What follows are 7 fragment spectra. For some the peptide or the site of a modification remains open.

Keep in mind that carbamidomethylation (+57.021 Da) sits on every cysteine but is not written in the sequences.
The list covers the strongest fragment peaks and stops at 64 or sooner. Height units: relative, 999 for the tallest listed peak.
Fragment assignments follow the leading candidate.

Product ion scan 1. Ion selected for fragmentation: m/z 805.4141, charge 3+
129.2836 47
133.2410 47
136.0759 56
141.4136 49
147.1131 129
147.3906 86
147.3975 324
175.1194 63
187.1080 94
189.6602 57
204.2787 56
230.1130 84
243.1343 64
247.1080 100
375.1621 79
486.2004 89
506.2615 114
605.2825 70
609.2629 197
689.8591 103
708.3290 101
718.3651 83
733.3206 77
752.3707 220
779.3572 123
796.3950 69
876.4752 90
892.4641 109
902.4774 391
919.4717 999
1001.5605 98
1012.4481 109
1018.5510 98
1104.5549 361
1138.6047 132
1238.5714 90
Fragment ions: no ion series assigned
Sequence: no reliable match

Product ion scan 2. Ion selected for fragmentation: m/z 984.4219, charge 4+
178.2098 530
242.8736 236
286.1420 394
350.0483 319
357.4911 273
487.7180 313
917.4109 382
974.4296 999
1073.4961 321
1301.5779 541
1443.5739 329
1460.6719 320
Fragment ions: 917.4109 -> y8; 974.4296 -> y9; 487.7180 -> y9++; 286.1420 -> internal-LDG
Sequence: (+42.01)-MLDGESQDNGFVETEQRPNGGGDEGDALGSHESSQSR (0.60)

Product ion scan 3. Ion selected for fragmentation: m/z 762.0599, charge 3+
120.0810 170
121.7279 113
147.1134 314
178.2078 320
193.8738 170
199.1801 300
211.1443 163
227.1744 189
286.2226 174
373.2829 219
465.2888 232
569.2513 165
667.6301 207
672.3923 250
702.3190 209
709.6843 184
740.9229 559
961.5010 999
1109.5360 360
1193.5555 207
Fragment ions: no ion series assigned
Sequence: unassigned

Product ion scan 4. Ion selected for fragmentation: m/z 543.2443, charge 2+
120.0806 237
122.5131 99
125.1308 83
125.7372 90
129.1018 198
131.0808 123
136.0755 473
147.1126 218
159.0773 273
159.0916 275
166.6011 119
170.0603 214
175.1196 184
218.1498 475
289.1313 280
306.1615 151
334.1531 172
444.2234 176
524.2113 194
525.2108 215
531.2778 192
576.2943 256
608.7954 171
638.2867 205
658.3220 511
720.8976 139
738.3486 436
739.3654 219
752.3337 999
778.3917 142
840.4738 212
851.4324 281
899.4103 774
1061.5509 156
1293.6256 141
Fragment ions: 175.1196 -> y1; 638.2867 -> y5; 752.3337 -> y6; 899.4103 -> y7; 334.1531 -> b2; 306.1615 -> a2; 120.0806 -> imm. F; 136.0755 -> imm. Y; 159.0916 -> imm. W
Sequence: WFNNEYGR (0.80)

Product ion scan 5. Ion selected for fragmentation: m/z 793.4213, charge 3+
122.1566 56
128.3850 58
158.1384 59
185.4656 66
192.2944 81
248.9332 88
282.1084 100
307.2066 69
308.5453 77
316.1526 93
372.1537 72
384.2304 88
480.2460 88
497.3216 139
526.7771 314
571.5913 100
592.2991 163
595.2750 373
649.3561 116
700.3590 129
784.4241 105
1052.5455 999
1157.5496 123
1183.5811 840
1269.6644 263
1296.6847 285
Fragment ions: no ion series assigned
Sequence: none found

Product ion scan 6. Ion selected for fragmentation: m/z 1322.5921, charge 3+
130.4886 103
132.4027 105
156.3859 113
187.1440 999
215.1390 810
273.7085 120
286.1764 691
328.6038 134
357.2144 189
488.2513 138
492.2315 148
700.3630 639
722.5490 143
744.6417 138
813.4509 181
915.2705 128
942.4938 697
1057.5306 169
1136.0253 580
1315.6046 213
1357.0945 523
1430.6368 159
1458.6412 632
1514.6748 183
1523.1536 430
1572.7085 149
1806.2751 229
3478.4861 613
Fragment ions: 700.3630 -> y6; 813.4509 -> y7; 942.4938 -> y8; 1057.5306 -> y9; 1315.6046 -> y11; 1430.6368 -> y12; 1357.0945 -> y25++; 3478.4861 -> y32; 215.1390 -> b2; 286.1764 -> b3; 357.2144 -> b4; 488.2513 -> b5; 187.1440 -> a2
Sequence: TLAAMTSFVESDGEGAEPKPSVSEDDEEDELPARDEL (0.90)
Modified residues: none
Matched intensity: 64%

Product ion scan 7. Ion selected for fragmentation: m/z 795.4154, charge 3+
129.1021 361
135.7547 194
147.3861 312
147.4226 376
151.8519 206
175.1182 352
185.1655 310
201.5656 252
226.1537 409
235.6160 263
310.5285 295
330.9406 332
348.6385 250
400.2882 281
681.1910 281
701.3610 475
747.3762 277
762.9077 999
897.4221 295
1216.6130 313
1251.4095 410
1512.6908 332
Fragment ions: no ion series assigned
Sequence: none found

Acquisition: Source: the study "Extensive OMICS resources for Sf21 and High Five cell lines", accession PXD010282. Organisms in this study: Spodoptera frugiperda and Trichoplusia ni. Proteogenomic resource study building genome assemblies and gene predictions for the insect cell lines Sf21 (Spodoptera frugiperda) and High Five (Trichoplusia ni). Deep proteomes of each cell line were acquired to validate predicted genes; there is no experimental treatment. Enzyme used for proteolysis: trypsin. Charge deconvolution was applied to those fragments whose charge was readable.